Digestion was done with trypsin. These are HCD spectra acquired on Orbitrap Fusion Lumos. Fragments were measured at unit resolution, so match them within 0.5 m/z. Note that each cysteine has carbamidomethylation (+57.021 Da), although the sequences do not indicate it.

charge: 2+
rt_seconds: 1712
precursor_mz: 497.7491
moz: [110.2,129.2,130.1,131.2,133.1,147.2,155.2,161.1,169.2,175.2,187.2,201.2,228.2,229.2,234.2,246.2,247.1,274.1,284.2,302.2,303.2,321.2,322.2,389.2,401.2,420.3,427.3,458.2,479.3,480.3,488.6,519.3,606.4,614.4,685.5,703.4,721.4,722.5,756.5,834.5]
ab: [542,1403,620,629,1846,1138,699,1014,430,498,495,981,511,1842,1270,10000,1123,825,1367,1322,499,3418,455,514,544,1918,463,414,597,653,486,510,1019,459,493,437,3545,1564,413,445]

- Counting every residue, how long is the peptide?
  9 residues.

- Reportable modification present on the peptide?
  None to report.

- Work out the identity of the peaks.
  129.2 = y1-H2O, 133.1 = a1, 147.2 = y1, 234.2 = y2, 246.2 = a2, 274.1 = b2, 321.2 = y3, 389.2 = b3, 420.3 = y4, 458.2 = b4-H2O, 519.3 = y5, 606.4 = y6, 703.4 = y7-H2O, 721.4 = y7, 722.5 = y7 iso1, 834.5 = y8

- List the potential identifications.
  1) CIDSVVSSK: confident

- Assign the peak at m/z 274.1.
  m/z 274.1 is labelled b2, which refers to the first 2 residues (CI), charge 1+.

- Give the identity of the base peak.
  m/z 246.2 is labelled a2, which refers to the first 2 residues (CI), charge 1+, minus CO.

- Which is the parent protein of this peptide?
  ATP synthase subunit gamma, mitochondrial (ATPF1G, A0A161CFW5), residues 93 to 101 (not unique: other genes encoding it, 1).

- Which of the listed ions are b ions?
  b2 and b3.